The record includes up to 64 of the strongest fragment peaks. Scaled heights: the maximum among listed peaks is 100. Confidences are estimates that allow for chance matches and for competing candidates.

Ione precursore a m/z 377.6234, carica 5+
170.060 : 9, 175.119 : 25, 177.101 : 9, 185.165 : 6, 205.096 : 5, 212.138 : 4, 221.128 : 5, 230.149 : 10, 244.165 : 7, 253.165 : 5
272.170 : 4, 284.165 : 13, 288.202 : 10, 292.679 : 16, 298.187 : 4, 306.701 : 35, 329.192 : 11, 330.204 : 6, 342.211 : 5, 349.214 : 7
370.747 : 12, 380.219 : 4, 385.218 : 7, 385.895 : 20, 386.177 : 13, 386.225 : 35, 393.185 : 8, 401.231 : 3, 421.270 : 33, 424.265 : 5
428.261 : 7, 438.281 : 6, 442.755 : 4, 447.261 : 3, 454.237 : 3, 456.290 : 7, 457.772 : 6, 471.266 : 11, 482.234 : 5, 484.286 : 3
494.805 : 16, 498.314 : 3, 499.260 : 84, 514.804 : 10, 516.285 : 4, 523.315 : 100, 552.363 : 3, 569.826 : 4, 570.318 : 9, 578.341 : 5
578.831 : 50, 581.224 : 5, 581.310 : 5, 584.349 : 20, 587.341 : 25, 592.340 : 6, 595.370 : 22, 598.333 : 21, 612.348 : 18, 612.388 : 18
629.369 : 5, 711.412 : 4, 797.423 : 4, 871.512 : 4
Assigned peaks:
523.315 → y9^2+
499.260 → internal LRDN
578.831 → y10-NH3^2+
306.701 → y5^2+
421.270 → y7^2+
587.341 → y10^2+
175.119 → y1
595.370 → y5-NH3
598.333 → b5
612.388 → y5
494.805 → y8^2+
386.177 → internal RDN
370.747 → y6^2+
230.149 → internal TK
514.804 → y9-NH3^2+
177.101 → internal GF-CO
349.214 → y9^3+
385.218 → internal LRD
456.290 → a4
185.165 → a2
438.281 → internal PAIR
330.204 → y8^3+
578.341 → y10-H2O^2+
205.096 → internal GF
298.187 → y5-NH3^2+
212.138 → internal TK-H2O
711.412 → b6
484.286 → b4
498.314 → y4-NH3
Candidate: VLRDNIQGFTKPAIRR (favoured)
Measured neutral mass: 1883.081 Da

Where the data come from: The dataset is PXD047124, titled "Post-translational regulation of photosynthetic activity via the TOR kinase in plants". In terms of species, the sample is from Nicotiana benthamiana. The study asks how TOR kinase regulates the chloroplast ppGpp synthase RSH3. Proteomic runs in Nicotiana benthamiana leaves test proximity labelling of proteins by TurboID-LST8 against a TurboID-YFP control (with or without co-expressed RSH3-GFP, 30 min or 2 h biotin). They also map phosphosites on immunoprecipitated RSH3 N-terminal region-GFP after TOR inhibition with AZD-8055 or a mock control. The digestion used trypsin. Mass spectrometer Q Exactive, fragmentation HCD.